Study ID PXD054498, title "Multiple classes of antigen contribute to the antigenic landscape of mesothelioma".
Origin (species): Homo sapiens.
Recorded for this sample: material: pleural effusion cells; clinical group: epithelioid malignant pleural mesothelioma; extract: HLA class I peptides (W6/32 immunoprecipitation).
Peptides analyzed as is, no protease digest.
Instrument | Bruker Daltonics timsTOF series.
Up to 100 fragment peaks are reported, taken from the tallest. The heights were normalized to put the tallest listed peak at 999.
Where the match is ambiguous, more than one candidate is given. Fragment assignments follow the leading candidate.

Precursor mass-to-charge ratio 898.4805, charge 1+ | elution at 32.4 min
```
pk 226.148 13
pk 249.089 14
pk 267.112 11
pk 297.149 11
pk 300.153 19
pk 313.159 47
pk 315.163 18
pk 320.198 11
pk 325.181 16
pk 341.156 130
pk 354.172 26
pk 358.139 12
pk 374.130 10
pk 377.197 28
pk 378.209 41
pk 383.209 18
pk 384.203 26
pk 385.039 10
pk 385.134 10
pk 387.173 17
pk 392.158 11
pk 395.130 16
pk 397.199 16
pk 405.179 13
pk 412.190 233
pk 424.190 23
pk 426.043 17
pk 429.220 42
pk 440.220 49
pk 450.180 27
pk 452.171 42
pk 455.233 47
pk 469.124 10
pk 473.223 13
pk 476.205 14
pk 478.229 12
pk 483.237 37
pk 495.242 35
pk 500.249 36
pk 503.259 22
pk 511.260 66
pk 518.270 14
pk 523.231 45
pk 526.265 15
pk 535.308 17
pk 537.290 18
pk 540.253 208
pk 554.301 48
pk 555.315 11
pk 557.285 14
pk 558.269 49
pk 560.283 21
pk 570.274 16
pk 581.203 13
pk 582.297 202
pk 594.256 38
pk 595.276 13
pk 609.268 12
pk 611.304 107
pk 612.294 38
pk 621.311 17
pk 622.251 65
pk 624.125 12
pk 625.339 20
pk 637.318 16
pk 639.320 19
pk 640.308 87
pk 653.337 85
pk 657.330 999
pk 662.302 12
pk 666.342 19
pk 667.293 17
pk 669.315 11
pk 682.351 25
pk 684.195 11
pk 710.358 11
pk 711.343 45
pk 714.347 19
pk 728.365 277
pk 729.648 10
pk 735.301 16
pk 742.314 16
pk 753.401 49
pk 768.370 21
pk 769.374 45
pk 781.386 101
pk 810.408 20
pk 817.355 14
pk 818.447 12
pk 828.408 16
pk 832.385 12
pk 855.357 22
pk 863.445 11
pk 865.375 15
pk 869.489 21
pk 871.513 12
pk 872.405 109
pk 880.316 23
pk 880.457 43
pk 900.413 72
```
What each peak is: 297.149 -> int(AAPG), 341.156 -> int(PGW), 378.209 -> b5-H2O, 412.190 -> int(APGW), 503.259 -> y4, 540.253 -> int(PGWAQ), 554.301 -> a6, 560.283 -> y5, 582.297 -> b6, 625.339 -> a7, 640.308 -> y6-NH3, 653.337 -> b7, 657.330 -> y6, 711.343 -> y7-NH3, 728.365 -> y7, 753.401 -> a8, 781.386 -> b8, 880.457 -> p-H2O
Call: VAAPGWAQV (prob. 0.99)
Theoretical neutral mass: 897.4709 Da; Intensity explained: 57%; Cleavages seen: 7 of 8; Source protein: Extracellular serine/threonine protein kinase FAM20C (FAM20C, Q8IXL6); Protein positions: 55-63; Protein's organism: Homo sapiens